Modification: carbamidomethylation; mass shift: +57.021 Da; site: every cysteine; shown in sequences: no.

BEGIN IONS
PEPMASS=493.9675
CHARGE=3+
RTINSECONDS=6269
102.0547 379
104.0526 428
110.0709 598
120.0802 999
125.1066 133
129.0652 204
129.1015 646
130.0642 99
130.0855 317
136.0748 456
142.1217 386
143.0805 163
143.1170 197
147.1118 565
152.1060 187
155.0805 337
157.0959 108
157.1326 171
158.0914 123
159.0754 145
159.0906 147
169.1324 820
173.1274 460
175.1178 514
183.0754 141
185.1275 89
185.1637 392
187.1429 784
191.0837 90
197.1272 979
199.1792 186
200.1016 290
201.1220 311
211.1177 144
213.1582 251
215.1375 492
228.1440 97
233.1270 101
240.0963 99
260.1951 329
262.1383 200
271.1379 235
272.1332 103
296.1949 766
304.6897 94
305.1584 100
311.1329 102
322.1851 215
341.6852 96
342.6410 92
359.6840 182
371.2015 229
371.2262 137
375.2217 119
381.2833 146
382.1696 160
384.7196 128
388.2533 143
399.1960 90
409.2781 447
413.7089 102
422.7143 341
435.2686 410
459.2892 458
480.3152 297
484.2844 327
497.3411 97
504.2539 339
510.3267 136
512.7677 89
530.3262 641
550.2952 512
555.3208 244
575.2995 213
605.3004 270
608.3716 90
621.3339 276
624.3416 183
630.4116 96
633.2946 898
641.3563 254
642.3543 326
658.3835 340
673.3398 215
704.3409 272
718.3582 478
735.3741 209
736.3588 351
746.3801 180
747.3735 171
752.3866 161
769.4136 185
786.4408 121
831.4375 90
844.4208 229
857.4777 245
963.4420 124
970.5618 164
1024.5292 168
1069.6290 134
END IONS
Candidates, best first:
#1 LTPVVLAQQAAQLK (99%)
Mods: none
Chemical formula: C67H118N18O19
Mass error: -0.9 ppm
Explained intensity: 33%
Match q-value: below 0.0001
Protein: Dynactin 2 (p50) (DCTN2, A0A671Y654)
Residues: 164-177
Neutral mass: 1478.881 Da
Order not shown by the fragments: L1-T2, P3-V4
Fragment matches: [(129.1015, "y1-18"), (130.0855, "y1-17"), (147.1118, "y1"), (187.1429, "a2"), (197.1272, "b2-18"), (215.1375, "b2"), (260.1951, "y2"), (271.1379, "int. QAA"), (296.1949, "int. PVV"), (371.2262, "y3-17"), (388.2533, "y3"), (399.1960, "int. AQQA"), (409.2781, "int. PVVL"), (459.2892, "y4"), (480.3152, "int. PVVLA"), (510.3267, "b5"), (530.3262, "y5"), (608.3716, "int. PVVLAQ"), (641.3563, "y6-17"), (658.3835, "y6"), (769.4136, "y7-17"), (786.4408, "y7"), (857.4777, "y8"), (970.5618, "y9"), (1069.6290, "y10")]
Probably co-isolated: ARFEELNADLFR/3 at m/z 494.26, with y1 175.1178, b2 228.1440, y2 322.1851, y3 435.2686, b4 504.2539, y4 550.2952, y5 621.3339, b5 633.2946, y6 735.3741, b6 746.3801

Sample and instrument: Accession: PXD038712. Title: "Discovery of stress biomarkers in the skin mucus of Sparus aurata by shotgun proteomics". Source organism: Sparus aurata. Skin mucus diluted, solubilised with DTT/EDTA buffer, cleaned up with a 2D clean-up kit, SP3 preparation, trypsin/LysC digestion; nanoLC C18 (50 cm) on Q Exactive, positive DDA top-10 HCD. Sample details: material: skin mucus; treatment: hypoxia. The peptides come from proteins digested with trypsin. The experiment used Q Exactive as its mass spectrometer.